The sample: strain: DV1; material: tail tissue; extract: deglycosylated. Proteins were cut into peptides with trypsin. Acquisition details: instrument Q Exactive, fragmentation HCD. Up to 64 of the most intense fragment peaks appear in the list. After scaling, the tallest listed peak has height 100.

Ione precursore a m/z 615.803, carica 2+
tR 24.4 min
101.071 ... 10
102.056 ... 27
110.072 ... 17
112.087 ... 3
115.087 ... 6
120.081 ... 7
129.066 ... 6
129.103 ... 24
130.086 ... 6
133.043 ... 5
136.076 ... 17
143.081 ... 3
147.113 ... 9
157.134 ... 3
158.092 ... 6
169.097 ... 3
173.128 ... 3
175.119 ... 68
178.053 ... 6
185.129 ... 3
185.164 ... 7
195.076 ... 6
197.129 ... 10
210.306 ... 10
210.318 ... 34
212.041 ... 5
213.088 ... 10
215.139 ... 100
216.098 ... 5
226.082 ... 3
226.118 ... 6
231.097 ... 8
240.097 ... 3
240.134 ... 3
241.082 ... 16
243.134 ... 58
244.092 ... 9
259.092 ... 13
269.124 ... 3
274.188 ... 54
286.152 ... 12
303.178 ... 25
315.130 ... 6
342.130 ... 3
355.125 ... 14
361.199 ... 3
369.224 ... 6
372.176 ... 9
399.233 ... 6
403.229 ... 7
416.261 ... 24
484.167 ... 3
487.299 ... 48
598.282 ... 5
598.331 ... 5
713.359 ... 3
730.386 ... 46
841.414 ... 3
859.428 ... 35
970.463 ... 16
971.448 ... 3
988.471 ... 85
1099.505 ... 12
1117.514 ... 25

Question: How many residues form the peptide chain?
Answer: Peptide length = 10 residues.

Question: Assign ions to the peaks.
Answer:
  175.119 y1
  303.178 y2
  416.261 y3
  487.299 y4
  730.386 y6
  859.428 y7
  988.471 y8
  1117.514 y9
  243.134 b2
  372.176 b3
  158.092 y1-NH3
  286.152 y2-NH3
  399.233 y3-NH3
  598.331 y5-H2O
  713.359 y6-NH3
  841.414 y7-H2O
  970.463 y8-H2O
  971.448 y8-NH3
  1099.505 y9-H2O
  215.139 a2
  157.134 int. AL-CO
  185.129 int. AL
  216.098 int. EN-CO
  226.082 int. EN-H2O
  231.097 int. EE-CO
  241.082 int. EE-H2O
  244.092 int. EN
  259.092 int. EE
  315.130 int. NEA
  101.071 Q immonium
  102.056 E immonium
  112.087 R-NH3 immonium

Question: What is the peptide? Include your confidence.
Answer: {"LEEENEALQR": "firm"}

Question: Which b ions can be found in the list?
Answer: b2 and b3.

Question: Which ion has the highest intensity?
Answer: Ion a2 is the peak at m/z 215.139: the first 2 residues (LE), charge 1+, minus CO.

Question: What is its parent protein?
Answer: Rootletin (A0A1I8IN59), residues 2162 to 2171; it is shared, with other genes numbering 4.

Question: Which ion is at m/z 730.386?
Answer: Ion: y6. m/z: 730.386. Corresponds to the last 6 residues (NEALQR), charge 1+.